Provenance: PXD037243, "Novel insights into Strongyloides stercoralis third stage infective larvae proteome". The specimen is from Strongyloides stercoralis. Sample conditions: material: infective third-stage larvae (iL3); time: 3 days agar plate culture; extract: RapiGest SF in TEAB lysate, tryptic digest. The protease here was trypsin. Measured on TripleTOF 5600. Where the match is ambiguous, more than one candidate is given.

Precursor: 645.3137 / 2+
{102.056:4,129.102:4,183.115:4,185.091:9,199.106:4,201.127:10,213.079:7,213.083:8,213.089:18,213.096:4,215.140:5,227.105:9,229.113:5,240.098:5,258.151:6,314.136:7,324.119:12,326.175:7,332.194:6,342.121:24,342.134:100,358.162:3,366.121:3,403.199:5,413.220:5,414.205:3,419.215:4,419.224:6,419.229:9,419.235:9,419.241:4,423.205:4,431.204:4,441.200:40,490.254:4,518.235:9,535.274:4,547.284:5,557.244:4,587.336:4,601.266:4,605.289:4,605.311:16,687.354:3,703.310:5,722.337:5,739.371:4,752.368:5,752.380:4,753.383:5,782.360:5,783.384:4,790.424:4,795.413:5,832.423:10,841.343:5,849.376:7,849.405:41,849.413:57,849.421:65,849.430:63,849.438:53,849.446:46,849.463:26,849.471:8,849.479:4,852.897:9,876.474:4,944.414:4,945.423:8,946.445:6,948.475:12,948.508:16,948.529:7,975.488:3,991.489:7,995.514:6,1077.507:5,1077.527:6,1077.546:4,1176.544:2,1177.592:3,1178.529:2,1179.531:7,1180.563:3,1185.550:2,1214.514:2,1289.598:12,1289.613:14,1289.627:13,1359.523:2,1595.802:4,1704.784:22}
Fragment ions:
102.056 → immonium E
129.102 → y1-H2O
185.091 → a2
213.089 → b2
314.136 → a3
324.119 → b3-H2O
326.175 → internal PEV
332.194 → y3
342.134 → b3
419.224 → y4
441.200 → b4
605.311 → y5
752.368 → y6
849.421 → y7
948.508 → y8
1077.527 → y9
1289.627 → precursor
Peptide matches:
- DPEVPFWSGQK: 99%
Modifications: none; Chemical formula: C60H84N14O18; Theoretical neutral mass: 1288.6088 Da; Error: +3.1 ppm; Matched intensity: 32%